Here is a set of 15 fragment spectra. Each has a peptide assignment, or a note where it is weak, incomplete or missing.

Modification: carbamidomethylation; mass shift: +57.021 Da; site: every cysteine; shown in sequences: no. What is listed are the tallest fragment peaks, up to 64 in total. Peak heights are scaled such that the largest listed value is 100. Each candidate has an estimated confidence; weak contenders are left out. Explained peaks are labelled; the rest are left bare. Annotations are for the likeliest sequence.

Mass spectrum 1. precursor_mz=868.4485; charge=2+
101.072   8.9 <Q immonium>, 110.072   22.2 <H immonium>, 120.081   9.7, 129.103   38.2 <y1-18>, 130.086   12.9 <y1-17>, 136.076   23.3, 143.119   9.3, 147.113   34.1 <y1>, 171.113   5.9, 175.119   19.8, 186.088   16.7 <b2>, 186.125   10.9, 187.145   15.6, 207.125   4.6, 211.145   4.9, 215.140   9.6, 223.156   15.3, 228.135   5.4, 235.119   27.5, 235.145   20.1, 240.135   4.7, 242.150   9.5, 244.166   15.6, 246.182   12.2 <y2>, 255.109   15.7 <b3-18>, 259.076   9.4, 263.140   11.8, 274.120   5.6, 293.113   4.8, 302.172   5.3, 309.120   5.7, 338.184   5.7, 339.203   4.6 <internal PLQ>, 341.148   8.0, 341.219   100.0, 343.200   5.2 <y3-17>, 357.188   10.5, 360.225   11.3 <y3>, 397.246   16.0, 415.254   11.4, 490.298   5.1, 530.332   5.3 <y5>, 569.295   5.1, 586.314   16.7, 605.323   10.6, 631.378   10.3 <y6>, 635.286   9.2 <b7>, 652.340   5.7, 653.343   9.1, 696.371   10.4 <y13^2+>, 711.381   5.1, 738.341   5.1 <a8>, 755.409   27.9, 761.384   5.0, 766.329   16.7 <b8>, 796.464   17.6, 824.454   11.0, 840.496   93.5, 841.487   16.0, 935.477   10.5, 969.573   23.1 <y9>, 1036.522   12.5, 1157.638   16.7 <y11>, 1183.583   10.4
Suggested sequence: GQSAPHGMPLQTGLNVK as its M+1 isotope (prob. 99%)
Chemical formula: C74H123N23O23S

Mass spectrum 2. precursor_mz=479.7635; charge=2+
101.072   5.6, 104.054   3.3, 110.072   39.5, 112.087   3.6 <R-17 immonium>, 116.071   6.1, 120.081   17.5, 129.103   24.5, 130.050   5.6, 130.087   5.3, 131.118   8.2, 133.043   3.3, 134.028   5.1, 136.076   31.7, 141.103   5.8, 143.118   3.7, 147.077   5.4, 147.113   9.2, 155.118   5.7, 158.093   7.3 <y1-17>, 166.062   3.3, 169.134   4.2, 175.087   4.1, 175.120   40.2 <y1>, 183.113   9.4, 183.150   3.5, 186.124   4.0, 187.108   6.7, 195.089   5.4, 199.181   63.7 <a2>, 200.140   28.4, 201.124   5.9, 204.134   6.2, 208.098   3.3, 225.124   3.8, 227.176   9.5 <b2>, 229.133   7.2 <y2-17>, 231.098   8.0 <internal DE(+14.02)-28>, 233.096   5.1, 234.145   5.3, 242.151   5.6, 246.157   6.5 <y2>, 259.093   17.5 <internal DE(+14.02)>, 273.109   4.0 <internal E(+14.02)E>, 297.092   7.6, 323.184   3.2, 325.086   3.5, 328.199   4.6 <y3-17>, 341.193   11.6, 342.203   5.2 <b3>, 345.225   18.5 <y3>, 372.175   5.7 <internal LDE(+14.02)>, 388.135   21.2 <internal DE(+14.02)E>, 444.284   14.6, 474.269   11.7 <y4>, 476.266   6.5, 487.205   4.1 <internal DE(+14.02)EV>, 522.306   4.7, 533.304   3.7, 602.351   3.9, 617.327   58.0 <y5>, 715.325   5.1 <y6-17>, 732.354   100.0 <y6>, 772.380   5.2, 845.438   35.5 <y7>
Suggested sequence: ILDE(+14.02)EVAR (prob. 85%); something unlisted (prob. 15%)
Chemical formula: C41H71N11O15

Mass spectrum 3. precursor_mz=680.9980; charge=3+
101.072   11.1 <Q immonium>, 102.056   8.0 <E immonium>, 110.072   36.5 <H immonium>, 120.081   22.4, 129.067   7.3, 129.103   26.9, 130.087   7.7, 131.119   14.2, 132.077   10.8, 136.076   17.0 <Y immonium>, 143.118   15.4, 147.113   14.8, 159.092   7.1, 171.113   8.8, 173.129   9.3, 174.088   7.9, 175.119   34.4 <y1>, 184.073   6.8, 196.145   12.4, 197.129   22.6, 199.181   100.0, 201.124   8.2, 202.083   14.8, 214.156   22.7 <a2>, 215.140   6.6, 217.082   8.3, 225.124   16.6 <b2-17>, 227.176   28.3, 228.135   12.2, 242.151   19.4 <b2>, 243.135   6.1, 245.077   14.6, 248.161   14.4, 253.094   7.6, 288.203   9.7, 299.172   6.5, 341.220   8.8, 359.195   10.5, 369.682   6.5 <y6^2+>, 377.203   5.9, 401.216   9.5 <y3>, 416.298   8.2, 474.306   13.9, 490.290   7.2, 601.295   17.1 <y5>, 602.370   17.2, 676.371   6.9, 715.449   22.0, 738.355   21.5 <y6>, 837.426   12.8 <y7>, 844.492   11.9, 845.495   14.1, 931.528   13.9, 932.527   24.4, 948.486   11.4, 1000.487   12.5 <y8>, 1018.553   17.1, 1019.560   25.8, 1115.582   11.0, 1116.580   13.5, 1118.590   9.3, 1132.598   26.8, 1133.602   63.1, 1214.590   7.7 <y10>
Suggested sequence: IQDELDLDVYVHGE(+14.02)PER (prob. 85%); something unlisted (prob. 15%)
Chemical formula: C89H137N23O32

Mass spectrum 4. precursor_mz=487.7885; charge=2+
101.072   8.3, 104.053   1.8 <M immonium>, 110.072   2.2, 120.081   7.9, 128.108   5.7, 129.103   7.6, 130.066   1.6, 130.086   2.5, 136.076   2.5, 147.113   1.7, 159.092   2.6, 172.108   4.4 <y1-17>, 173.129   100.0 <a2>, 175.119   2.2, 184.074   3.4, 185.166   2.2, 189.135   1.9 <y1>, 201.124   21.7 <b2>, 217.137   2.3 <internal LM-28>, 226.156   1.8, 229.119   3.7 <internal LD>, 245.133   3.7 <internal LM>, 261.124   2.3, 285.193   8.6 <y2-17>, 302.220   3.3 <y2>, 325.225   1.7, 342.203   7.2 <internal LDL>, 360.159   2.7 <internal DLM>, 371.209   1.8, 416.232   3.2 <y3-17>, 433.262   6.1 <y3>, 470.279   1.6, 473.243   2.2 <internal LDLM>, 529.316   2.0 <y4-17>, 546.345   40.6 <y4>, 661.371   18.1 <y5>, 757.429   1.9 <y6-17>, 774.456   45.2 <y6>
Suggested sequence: TVLDLMLR(+14.02) (prob. 90%)
Chemical formula: C43H79N11O12S

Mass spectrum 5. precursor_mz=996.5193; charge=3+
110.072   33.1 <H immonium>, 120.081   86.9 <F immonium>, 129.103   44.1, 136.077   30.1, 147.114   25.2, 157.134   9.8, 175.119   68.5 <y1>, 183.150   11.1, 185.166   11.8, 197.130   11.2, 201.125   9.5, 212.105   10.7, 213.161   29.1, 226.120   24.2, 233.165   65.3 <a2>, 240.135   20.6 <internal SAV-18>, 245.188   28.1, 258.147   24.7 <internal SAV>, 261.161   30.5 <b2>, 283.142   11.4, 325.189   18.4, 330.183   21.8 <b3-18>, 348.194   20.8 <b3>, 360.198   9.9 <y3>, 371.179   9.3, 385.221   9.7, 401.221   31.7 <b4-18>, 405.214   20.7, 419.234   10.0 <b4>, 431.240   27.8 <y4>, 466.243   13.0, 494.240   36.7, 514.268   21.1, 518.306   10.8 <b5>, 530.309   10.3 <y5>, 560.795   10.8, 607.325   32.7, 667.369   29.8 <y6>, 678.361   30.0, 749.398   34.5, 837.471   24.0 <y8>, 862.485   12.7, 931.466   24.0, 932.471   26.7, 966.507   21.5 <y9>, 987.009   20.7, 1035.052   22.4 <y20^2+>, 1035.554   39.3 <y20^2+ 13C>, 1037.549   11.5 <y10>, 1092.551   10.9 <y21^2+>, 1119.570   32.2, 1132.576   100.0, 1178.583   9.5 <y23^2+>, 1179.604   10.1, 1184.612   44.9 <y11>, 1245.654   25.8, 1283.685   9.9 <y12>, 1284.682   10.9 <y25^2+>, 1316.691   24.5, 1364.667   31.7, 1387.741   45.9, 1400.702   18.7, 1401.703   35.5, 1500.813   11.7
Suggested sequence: FISAVLGDN(+0.98)GKGSNVDKVFAEGLHVAGQR as its M+1 isotope (prob. 85%); something unlisted (prob. 15%)
Chemical formula: C131H208N38O42

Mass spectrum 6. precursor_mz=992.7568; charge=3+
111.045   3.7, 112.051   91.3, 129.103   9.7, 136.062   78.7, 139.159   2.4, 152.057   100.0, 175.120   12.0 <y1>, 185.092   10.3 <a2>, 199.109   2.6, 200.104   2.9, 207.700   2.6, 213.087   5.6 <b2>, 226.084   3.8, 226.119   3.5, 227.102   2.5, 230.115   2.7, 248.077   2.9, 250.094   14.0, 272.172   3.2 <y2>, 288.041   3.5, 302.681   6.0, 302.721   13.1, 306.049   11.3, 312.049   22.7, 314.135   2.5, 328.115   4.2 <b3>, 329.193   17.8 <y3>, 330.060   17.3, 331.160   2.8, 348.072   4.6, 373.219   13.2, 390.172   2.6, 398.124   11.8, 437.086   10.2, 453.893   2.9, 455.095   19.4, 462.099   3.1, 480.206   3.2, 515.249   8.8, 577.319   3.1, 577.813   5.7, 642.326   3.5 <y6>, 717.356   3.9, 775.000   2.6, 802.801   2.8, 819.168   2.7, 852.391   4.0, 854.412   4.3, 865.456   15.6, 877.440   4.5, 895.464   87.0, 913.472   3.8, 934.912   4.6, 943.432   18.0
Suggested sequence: DPDPTDTPQDQAGSDQSKVPSS(+79.97)PTDGPR as its M+1 isotope (prob. 30%); DPDPTDT(+79.97)PQDQAGSDQSKVPSSPTDGPR as its M+1 isotope (prob. 10%); DPDPTDTPQDQAGSDQS(+79.97)KVPSSPTDGPR as its M+1 isotope (prob. 5%); DPDPTDTPQDQAGSDQSKVPS(+79.97)SPTDGPR as its M+1 isotope (prob. 5%); something unlisted (prob. 50%)
These differ only in where the modification sits.

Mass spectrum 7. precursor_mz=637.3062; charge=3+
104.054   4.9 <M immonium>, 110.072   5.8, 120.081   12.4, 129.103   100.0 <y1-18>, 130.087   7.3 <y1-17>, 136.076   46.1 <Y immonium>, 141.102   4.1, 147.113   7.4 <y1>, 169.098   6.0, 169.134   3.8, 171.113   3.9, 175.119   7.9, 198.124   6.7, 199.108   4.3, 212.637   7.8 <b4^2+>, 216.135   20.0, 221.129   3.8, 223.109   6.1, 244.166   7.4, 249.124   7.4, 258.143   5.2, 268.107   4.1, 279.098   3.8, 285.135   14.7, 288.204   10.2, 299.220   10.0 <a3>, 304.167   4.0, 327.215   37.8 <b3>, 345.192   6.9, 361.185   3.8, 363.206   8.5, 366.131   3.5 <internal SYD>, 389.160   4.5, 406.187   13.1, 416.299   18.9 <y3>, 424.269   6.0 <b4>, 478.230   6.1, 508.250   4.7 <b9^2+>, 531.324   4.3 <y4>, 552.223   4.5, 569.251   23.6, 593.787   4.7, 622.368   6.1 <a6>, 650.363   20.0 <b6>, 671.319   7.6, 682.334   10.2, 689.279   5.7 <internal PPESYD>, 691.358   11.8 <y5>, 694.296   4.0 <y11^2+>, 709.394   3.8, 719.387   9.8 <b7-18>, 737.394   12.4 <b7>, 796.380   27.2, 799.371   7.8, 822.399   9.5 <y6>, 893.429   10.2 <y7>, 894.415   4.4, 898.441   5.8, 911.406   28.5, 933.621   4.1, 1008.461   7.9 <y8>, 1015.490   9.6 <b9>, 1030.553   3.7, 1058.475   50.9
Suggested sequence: RAVPPESYDAMCDLRK as its M+2 isotope (prob. 99%)
Chemical formula: C80H130N24O26S2

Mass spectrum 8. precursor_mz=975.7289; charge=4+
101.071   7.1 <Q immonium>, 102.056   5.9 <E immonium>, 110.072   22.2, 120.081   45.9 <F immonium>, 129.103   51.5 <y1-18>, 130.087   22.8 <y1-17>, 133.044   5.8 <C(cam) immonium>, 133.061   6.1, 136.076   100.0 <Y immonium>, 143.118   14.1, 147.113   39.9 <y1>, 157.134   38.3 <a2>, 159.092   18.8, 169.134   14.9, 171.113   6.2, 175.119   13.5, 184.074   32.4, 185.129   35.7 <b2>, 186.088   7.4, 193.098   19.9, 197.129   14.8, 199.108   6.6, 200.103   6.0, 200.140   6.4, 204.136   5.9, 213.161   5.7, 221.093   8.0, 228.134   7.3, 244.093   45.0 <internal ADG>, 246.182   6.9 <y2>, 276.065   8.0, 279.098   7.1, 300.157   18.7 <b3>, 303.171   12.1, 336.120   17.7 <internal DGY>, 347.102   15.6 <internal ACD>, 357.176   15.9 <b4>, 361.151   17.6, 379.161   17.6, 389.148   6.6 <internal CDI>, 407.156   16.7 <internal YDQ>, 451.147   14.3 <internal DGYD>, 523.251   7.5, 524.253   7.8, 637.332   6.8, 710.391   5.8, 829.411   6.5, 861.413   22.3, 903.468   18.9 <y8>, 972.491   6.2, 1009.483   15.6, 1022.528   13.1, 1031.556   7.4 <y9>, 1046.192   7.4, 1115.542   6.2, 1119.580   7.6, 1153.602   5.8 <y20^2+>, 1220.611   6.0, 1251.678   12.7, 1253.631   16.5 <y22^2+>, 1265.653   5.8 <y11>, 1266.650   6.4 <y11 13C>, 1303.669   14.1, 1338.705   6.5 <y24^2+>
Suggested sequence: IADGYDQACDIAVAELDRISDVIEFSKEETANLVK as its M+2 isotope (prob. 65%); IADGYDQ(+0.98)ACDIAVAELDRISDVIEFSKEETANLVK as its M+1 isotope (prob. 20%); IADGYDQACDIAVAELDRISDVIEFSKEETAN(+0.98)LVK as its M+1 isotope (prob. 5%)
Either deamidation, or the instrument picked a heavier isotope.

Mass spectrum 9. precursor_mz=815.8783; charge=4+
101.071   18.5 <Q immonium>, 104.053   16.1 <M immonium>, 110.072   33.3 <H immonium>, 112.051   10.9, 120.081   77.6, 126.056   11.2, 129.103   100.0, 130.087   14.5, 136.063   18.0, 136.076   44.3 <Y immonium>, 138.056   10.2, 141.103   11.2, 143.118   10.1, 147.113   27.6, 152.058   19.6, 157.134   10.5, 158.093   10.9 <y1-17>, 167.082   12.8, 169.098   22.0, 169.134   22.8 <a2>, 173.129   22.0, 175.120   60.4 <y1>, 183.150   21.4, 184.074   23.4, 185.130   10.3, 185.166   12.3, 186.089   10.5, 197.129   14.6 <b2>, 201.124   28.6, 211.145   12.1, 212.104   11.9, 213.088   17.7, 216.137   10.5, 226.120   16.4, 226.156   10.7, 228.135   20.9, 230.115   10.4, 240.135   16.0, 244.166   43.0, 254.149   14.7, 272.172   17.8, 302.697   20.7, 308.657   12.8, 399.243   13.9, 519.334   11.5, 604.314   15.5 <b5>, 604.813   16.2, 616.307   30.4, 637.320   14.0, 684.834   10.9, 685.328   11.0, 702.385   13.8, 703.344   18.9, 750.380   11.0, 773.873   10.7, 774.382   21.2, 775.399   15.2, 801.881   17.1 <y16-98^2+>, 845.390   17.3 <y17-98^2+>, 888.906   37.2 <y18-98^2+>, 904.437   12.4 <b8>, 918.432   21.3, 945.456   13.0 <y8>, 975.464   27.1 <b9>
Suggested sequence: VPLMYNADALNALSSGS(+79.97)GGSSSRPQTGYSHR (prob. 90%)
Chemical formula: C133H211N42O50PS

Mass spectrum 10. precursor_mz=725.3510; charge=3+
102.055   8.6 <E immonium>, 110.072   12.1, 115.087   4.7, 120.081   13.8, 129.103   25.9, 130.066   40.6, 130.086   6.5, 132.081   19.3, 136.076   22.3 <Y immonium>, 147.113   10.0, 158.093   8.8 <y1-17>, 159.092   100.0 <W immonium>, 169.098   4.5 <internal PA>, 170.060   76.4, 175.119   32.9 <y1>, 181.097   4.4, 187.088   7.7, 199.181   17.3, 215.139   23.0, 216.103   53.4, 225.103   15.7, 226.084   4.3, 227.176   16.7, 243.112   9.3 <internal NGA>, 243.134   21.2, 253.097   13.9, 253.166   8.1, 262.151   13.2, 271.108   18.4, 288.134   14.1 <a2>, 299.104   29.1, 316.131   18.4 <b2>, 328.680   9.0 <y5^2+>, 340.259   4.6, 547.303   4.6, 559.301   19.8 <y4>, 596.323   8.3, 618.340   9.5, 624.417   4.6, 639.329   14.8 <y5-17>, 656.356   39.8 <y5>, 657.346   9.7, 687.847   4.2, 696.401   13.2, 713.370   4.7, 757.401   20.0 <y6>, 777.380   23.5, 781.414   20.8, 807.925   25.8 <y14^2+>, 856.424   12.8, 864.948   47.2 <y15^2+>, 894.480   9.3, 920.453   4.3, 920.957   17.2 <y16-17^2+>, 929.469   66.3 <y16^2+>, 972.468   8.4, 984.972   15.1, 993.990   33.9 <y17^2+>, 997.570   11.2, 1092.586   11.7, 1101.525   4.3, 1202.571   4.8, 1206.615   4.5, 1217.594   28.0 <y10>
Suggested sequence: WEENGALRPAYETPPTWR as its M+1 isotope (prob. 99%)
Chemical formula: C99H141N27O29

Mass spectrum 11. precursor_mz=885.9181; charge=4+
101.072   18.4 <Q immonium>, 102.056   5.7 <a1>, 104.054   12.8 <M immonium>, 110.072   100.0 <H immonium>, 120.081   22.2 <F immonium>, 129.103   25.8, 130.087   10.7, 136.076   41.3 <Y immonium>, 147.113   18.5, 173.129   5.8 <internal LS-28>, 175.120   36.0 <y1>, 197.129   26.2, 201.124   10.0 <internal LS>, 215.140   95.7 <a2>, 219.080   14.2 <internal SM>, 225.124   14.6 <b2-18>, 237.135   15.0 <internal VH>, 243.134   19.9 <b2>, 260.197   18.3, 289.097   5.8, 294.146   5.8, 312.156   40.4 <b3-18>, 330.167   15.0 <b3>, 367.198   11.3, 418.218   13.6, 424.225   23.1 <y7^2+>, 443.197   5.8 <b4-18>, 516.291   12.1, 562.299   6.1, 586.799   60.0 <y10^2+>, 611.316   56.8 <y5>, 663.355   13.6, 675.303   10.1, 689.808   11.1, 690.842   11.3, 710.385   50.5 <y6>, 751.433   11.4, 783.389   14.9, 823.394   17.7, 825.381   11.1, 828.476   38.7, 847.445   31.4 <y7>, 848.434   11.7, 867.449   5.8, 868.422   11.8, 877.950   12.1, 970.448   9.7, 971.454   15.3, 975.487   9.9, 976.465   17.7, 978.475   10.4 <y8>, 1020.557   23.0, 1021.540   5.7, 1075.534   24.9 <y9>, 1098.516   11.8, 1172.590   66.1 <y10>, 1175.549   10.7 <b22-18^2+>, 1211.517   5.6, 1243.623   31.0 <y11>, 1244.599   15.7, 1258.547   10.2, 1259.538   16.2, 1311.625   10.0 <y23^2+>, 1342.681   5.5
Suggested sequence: ELSMASLSVHADDYIN(+0.98)NHQAVAPPMHVSTTFR as its M+1 isotope (prob. 35%); ELSMASLSVHADDYINN(+0.98)HQAVAPPMHVSTTFR as its M+1 isotope (prob. 35%); ELSMASLSVHADDYINNHQ(+0.98)AVAPPMHVSTTFR as its M+1 isotope (prob. 10%); ELSMASLSVHADDYINNHQAVAPPMHVSTTFR as its M+2 isotope (prob. 5%)
Either deamidation, or the instrument picked a heavier isotope.

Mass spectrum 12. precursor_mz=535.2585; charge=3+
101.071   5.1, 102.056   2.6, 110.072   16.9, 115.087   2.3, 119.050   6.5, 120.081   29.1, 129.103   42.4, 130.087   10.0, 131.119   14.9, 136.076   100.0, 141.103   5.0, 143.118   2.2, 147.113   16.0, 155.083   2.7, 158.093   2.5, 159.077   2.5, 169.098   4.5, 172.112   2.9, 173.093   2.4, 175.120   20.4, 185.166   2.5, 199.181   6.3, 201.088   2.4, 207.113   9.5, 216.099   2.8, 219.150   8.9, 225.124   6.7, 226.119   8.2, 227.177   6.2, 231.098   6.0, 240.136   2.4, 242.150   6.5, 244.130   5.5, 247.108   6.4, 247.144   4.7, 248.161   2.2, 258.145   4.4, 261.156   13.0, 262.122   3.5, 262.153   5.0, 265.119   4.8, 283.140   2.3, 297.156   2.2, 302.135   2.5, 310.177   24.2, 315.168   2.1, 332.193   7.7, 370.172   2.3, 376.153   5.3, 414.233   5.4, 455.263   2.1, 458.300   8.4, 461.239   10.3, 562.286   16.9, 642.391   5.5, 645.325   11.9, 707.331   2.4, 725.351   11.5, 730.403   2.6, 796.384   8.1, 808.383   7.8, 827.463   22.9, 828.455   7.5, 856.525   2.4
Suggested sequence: none found

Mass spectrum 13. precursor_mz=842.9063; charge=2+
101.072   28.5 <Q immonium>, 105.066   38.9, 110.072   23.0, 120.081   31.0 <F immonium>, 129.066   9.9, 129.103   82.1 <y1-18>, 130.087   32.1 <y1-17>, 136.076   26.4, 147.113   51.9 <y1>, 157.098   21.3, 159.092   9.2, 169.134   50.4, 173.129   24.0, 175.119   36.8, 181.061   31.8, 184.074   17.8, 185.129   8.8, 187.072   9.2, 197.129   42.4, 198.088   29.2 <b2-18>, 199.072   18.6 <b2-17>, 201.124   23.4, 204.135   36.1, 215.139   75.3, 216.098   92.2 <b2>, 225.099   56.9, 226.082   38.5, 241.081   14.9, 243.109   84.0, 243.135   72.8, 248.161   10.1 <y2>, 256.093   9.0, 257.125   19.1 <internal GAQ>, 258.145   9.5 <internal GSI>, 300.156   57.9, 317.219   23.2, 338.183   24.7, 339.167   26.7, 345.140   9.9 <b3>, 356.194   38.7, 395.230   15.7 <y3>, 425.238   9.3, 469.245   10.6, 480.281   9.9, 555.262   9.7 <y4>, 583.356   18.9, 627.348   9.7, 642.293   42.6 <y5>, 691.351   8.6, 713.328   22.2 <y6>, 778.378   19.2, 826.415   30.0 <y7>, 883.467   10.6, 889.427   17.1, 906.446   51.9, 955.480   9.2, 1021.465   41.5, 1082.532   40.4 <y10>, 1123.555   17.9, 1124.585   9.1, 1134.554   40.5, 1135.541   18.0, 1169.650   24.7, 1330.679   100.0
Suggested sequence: SQEGSIGAQLASCFTK as its M+1 isotope (prob. 99%)
Chemical formula: C70H114N20O26S

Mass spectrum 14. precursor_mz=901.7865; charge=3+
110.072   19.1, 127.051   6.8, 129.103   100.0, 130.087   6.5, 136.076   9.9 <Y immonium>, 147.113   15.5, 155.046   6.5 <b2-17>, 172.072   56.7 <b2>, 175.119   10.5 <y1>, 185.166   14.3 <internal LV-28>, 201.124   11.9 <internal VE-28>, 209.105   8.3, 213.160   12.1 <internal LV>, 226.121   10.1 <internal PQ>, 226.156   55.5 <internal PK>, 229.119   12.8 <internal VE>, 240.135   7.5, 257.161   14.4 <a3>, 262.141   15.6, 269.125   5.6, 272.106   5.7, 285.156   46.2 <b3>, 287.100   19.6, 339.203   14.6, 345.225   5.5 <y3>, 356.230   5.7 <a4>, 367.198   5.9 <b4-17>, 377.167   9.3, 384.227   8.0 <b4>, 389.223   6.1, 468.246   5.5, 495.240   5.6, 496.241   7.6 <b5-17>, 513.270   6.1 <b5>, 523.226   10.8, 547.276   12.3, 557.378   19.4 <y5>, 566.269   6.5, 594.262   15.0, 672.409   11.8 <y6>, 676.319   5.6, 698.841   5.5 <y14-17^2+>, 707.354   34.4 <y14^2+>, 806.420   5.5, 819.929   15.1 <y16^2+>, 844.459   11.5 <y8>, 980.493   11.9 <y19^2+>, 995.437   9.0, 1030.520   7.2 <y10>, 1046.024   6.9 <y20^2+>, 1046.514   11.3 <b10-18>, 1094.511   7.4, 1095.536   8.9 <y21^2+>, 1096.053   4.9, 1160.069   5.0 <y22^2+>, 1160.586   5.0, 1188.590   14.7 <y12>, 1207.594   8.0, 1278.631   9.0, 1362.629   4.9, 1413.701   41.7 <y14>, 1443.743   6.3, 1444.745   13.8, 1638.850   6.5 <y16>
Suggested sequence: GNLVEVMGTYPKPQGTGEGDDIVAVR as its M+1 isotope (prob. 99%)
Chemical formula: C116H188N32O40S

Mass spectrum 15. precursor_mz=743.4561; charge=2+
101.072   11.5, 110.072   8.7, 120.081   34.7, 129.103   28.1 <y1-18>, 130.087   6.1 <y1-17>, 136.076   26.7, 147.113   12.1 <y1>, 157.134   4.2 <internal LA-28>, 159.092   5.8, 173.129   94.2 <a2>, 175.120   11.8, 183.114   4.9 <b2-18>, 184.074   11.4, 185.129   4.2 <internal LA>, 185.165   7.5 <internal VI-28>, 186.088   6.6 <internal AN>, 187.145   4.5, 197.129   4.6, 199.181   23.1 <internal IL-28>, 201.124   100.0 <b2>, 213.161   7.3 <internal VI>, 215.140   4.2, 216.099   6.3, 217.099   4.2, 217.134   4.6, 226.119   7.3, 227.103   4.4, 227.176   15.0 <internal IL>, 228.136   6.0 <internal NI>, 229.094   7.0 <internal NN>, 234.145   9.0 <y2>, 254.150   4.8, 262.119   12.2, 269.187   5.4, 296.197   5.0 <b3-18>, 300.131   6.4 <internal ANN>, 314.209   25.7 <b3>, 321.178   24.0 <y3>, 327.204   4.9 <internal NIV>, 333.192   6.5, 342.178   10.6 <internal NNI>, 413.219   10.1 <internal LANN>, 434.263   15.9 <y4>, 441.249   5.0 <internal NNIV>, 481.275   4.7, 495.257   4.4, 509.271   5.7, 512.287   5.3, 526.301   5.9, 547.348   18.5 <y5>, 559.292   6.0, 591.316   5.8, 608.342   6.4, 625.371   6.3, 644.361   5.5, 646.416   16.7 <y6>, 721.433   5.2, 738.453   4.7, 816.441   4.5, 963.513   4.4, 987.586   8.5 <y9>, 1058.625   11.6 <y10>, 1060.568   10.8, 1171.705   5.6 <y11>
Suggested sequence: TVILANNIVLLSSK as its M+1 isotope (prob. 99%)
Chemical formula: C67H121N17O20

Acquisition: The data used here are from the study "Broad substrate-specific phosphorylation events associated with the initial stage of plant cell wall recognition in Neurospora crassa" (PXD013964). The sample was prepared from Neurospora crassa. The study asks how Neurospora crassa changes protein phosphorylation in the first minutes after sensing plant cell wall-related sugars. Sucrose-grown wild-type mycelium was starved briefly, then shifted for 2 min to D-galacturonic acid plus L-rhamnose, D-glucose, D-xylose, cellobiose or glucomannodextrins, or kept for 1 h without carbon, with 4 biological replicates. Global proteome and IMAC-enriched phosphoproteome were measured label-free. Digested with trypsin. Acquisition instrument: Q Exactive.